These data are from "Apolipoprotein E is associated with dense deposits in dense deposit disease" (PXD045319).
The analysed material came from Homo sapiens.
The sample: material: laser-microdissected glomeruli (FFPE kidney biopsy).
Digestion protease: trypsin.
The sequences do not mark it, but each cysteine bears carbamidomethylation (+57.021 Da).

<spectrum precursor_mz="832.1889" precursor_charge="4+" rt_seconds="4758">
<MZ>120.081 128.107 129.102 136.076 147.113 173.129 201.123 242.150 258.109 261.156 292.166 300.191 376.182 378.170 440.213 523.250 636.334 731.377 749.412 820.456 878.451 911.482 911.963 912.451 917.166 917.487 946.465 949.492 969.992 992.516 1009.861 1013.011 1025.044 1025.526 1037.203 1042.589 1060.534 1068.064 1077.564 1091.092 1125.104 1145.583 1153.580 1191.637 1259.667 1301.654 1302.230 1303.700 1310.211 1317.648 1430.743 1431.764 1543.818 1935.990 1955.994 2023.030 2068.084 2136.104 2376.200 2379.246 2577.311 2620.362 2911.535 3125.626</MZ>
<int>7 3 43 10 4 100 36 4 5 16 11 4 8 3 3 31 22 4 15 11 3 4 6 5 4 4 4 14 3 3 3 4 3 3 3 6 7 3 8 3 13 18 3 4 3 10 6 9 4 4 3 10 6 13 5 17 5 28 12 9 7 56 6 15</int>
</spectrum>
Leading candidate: SIVDYKPNLDLLEQ[+0.9840]QHQLIQEALIFDNK
Assignment confidence: doubtful
Alternative assignments: SIVDYKPNLDLLEQQ[+0.9840]HQLIQEALIFDNK - doubtful; SIVDYKPNLDLLEQQHQ[+0.9840]LIQEALIFDNK - doubtful
Measured neutral mass: 3324.726 Da
Matched peaks (top candidate): [(120.081, "immonium F"), (129.102, "y1-H2O"), (136.076, "immonium Y"), (147.113, "y1"), (173.129, "a2"), (201.123, "b2"), (242.150, "internal-QL"), (258.109, "internal-Q[+0.9840]Q"), (261.156, "y2"), (292.166, "internal-YK"), (300.191, "b3"), (376.182, "y3"), (440.213, "internal-PNLD"), (523.250, "y4"), (636.334, "y5"), (749.412, "y6"), (820.456, "y7"), (917.487, "b8"), (949.492, "y8"), (1025.526, "y17-H2O 2+"), (1060.534, "b27 3+"), (1077.564, "y9"), (1091.092, "y18 2+"), (1125.104, "b19 2+"), (1145.583, "b10"), (1301.654, "y22-H2O 2+"), (1303.700, "y11"), (1431.764, "y12"), (2023.030, "b17"), (2068.084, "y17"), (2136.104, "b18"), (2577.311, "b22"), (2620.362, "y22"), (2911.535, "y24"), (3125.626, "y26")]